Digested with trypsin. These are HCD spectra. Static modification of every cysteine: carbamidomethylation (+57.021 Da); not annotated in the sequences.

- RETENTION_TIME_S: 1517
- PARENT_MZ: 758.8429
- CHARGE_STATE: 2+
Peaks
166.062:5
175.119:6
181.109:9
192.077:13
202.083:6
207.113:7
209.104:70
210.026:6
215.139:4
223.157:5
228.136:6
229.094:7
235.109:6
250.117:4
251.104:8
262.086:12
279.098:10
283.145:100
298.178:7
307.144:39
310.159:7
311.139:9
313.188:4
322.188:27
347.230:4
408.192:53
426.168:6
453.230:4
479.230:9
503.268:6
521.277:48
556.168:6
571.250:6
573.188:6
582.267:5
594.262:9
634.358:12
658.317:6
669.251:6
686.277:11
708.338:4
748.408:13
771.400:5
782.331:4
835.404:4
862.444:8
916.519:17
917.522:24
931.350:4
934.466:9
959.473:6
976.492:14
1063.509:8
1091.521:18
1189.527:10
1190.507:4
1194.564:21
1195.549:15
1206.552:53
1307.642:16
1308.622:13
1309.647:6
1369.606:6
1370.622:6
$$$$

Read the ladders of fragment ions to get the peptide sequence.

The precursor appears at m/z 758.8429 with charge 2+; its neutral mass is 1515.671 Da.

y ions, from the C-terminus, starting at water plus a proton (19.018):
y2 307.144: +288.126 = a gap consistent with C(+57.02) + K
y3 408.192: +101.048 = T
y4 521.277: +113.085 = L/I
y5 634.358: +113.081 = L/I
y6 748.408: +114.050 = N
y7 862.444: +114.036 = N
y8 976.492: +114.048 = N
y9 1091.521: +115.029 = D
y10 1206.552: +115.031 = D
y11 1369.606: +163.054 = Y
Taking the last y ion from MH+ leaves 147.07 = F

b ladder (N-terminus first), start = proton (1.007):
b2 311.139: +310.132 = a gap consistent with F + Y
b3 426.168: +115.029 = D

These steps get as far as FYDDNNNLLT<gap 288.126>, leaving the gaps open. Read L as L or I.

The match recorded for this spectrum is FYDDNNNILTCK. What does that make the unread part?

Gap 288.126 -> C[Carbamidomethyl]K (288.126)
The peptide's calculated mass is 1515.666 Da.

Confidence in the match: 0.99
Explained peaks:
307.144 y(2)
408.192 y(3)
521.277 y(4)
634.358 y(5)
748.408 y(6)
862.444 y(7)
976.492 y(8)
1091.521 y(9)
1206.552 y(10)
1369.606 y(11)
311.139 b(2)
426.168 b(3)
503.268 y(4)-H2O
959.473 y(8)-NH3
1189.527 y(10)-NH3
283.145 a(2)
215.139 LT internal
228.136 NI internal
229.094 NN internal
251.104 YD-CO internal
262.086 TC internal
279.098 YD internal